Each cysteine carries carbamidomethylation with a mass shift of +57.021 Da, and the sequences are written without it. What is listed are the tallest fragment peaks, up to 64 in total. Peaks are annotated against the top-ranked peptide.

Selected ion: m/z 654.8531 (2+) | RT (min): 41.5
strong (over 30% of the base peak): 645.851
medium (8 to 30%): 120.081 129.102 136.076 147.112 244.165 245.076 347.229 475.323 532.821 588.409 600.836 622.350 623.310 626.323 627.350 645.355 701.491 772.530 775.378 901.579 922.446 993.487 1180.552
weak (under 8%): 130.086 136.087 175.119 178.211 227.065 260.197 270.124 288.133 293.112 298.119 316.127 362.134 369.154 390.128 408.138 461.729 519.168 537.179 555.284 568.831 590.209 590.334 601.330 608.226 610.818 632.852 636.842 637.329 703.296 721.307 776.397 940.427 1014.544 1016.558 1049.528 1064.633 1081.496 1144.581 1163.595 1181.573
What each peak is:
147.112	y1
260.197	y2
347.229	y3
475.323	y4
588.409	y5
701.491	y6
772.530	y7
901.579	y8
1064.633	y9
532.821	y9++
590.334	y10++
245.076	b2
408.138	b3
537.179	b4
608.226	b5
721.307	b6
129.102	y1-H2O
130.086	y1-NH3
227.065	b2-H2O
390.128	b3-H2O
519.168	b4-H2O
590.209	b5-H2O
703.296	b6-H2O
1144.581	b10-H2O
645.851	precursor-H2O++
293.112	internal-YE
136.076	imm. Y
Putative peptide: EDYEALIKSLK (0.99)
Error: -4.3 ppm; Backbone bonds with an ion: 10 of 10; Residues whose order the peaks leave open: none

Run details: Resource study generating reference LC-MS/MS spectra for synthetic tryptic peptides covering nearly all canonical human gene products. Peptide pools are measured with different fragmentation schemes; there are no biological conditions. The sample: run type: standard. Fragment ions were generated by HCD. These are synthetic peptides, not a digest.